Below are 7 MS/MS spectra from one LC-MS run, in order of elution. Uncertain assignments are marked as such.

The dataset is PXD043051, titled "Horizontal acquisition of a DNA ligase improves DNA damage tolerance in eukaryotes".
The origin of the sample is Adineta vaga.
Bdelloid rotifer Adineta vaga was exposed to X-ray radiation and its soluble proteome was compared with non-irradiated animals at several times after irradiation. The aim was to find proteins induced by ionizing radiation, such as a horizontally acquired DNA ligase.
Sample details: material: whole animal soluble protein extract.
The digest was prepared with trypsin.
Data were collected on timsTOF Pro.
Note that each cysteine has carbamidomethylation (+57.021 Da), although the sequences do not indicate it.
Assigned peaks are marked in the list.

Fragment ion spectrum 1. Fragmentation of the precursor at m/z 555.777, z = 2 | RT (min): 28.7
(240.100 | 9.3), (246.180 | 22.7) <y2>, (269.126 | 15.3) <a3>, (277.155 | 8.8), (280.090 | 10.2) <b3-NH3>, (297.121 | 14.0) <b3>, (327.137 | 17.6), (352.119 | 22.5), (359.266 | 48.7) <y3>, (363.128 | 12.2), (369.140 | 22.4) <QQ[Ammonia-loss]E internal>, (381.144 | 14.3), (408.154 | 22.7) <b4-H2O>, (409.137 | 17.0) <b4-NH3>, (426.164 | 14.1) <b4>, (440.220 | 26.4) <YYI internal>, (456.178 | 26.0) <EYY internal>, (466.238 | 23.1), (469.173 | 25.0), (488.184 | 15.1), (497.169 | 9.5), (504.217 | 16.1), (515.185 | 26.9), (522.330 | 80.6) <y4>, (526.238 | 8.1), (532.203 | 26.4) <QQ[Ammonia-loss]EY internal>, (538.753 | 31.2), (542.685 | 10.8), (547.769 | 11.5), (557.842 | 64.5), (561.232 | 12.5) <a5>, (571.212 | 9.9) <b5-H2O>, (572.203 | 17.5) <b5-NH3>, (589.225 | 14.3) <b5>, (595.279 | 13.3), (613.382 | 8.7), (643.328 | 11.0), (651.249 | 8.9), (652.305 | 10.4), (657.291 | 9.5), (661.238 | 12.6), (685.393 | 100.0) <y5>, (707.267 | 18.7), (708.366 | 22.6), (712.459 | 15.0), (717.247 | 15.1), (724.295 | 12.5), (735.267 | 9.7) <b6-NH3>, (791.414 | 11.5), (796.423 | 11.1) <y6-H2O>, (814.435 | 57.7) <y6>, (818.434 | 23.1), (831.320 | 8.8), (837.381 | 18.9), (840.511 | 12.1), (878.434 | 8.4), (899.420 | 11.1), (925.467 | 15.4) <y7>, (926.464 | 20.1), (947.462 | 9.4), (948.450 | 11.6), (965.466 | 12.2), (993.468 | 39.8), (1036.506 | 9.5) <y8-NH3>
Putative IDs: {"GQQ[Ammonia-loss]EYYIVK": "uncertain, 40%", "GQ[Ammonia-loss]QEYYIVK": "outside chance, 30%"}
The site of the modification is ambiguous.

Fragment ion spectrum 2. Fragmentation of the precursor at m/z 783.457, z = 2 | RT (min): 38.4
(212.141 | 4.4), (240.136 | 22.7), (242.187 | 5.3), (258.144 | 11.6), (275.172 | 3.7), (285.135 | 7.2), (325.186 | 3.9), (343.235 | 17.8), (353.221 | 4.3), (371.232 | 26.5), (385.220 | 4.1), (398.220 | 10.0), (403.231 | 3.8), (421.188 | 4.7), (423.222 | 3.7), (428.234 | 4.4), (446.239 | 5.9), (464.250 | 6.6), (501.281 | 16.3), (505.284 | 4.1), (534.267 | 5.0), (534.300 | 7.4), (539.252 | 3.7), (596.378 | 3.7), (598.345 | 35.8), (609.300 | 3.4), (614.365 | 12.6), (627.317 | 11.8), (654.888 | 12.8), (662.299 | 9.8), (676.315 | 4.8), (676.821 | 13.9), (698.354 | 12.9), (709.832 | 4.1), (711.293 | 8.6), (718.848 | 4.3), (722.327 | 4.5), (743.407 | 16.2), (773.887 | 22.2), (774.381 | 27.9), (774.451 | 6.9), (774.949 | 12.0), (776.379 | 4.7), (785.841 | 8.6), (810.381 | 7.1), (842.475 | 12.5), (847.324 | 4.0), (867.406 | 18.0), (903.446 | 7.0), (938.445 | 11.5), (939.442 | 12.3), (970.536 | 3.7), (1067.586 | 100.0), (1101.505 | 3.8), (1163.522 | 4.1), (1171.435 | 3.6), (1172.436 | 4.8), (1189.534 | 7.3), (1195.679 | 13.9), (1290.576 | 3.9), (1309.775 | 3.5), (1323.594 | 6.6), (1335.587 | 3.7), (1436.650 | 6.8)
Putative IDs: unidentified

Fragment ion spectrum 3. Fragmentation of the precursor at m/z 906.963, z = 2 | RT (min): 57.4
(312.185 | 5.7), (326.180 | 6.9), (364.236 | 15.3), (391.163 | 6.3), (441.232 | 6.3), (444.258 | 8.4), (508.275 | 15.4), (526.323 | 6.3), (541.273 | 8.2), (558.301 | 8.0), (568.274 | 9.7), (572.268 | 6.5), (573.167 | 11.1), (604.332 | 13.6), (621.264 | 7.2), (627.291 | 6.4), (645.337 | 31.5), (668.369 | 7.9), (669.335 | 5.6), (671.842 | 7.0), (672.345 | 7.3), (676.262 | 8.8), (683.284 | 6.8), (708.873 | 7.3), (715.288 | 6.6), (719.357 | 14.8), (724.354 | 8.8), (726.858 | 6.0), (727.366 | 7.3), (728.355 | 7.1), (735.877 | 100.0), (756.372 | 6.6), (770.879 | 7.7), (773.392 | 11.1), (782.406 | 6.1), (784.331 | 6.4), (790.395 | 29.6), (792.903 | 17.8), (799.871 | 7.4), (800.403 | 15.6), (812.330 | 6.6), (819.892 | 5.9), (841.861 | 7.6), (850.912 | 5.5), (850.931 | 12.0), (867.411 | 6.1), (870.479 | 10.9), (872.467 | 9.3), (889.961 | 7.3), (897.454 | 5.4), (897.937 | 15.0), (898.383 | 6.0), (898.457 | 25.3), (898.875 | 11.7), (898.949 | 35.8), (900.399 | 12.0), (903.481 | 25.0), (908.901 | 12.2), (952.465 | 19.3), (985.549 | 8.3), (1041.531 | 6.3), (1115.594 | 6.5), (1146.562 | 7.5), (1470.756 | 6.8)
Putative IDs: unassigned

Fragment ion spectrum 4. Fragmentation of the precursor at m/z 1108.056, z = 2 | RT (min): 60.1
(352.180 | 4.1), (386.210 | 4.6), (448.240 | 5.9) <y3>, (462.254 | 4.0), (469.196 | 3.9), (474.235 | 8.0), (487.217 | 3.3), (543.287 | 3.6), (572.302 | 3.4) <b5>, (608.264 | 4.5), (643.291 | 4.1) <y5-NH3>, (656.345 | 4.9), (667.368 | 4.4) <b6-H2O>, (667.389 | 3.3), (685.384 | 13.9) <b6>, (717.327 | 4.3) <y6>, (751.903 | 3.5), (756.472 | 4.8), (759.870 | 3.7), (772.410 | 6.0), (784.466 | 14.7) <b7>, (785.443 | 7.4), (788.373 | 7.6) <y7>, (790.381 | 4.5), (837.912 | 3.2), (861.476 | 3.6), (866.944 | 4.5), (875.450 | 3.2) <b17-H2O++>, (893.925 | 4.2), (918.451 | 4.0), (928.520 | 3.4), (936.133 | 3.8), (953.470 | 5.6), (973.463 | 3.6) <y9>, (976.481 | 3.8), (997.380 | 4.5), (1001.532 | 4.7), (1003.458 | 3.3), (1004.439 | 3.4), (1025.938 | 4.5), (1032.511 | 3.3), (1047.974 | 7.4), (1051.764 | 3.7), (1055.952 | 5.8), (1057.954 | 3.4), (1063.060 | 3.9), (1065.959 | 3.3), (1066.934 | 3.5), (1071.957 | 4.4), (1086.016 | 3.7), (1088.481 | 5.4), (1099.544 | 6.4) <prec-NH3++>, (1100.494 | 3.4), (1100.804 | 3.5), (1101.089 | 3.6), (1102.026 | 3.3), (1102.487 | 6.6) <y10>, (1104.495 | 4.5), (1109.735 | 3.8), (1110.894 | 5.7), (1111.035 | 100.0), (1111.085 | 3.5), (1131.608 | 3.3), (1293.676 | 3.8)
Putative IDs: {"IKNESLVSEIEANAGPDICR": "probable, 85%"}
Modified residues: only the fixed ones
Residues whose order the peaks leave open: I1-S5, S8-I10, A12-N13, G15-D17, I18-R20

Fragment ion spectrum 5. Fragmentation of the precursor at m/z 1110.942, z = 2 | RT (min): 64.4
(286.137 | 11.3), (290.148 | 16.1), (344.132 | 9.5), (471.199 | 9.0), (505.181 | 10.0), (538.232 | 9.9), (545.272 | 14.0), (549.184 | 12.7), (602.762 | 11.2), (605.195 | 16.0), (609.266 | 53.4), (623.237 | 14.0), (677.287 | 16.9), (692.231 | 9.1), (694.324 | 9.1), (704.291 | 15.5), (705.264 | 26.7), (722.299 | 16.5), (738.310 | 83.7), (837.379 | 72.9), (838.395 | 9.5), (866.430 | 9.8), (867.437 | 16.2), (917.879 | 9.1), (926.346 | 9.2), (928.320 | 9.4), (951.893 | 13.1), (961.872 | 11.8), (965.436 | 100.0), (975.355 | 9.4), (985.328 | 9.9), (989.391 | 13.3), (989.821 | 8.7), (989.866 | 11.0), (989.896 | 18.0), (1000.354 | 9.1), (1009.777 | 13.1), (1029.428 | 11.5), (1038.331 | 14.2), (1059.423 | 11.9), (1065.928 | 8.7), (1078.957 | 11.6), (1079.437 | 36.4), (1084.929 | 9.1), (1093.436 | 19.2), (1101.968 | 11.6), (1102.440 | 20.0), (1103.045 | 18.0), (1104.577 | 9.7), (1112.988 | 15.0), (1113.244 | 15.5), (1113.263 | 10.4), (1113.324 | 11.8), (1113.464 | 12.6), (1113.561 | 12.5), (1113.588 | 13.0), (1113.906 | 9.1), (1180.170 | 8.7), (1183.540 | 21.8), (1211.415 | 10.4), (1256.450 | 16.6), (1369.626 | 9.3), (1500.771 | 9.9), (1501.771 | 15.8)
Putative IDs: unknown

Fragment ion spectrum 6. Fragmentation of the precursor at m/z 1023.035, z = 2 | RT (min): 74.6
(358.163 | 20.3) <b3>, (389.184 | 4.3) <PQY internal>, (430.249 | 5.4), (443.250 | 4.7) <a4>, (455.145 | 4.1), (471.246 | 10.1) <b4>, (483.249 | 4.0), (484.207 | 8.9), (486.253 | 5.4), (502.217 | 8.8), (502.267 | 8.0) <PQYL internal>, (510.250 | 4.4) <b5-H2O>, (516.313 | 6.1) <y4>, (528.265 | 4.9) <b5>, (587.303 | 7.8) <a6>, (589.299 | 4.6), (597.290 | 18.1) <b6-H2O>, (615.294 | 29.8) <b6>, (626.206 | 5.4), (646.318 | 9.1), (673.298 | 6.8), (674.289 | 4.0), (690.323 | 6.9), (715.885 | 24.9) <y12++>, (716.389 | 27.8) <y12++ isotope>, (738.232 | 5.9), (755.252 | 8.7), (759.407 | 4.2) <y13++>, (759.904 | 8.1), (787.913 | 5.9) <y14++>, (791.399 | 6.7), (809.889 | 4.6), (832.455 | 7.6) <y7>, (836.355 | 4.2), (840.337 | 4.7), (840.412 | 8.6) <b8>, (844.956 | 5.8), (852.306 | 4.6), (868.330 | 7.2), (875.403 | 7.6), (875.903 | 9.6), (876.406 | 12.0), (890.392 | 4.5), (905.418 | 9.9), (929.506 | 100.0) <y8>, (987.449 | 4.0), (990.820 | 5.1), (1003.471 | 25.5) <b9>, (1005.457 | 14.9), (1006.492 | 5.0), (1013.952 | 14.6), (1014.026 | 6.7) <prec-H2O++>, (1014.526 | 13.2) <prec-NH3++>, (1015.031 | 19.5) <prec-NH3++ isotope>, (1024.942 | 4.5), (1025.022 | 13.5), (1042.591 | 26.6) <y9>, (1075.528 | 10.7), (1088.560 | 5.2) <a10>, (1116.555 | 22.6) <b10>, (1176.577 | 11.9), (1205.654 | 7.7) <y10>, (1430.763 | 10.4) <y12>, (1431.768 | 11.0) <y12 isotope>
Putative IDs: {"LDEIGSPQYLPSTQDILR": "favoured, 75%"}

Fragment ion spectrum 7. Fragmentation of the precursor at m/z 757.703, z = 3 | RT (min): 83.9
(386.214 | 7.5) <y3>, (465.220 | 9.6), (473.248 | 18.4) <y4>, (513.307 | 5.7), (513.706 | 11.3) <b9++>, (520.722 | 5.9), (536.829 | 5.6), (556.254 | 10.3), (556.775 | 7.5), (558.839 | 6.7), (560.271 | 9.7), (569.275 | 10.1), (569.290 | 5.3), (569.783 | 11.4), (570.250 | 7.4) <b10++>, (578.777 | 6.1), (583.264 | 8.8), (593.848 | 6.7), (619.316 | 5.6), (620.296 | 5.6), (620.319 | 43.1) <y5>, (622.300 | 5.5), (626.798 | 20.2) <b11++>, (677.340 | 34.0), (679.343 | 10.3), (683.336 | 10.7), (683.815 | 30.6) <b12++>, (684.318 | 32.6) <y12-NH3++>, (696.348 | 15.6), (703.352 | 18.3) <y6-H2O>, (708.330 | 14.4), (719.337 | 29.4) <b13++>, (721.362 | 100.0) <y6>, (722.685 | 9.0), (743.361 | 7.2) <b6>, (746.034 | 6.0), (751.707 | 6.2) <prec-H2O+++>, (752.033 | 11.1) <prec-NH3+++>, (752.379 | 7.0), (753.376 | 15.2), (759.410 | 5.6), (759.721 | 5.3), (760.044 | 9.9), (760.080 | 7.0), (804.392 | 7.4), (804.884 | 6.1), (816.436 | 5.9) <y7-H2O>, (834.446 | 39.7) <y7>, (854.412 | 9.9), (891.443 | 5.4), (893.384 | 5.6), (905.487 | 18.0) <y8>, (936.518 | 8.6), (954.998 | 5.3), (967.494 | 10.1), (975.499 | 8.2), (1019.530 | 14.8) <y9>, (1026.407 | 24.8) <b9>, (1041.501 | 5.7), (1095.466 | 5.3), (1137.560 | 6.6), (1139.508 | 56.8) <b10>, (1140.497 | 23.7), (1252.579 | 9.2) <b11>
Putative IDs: {"HLYTLDSGDIINALTFSPNR plus an aluminium ion in place of three protons (+23.958 Da), site not determined": "probable, 90%"}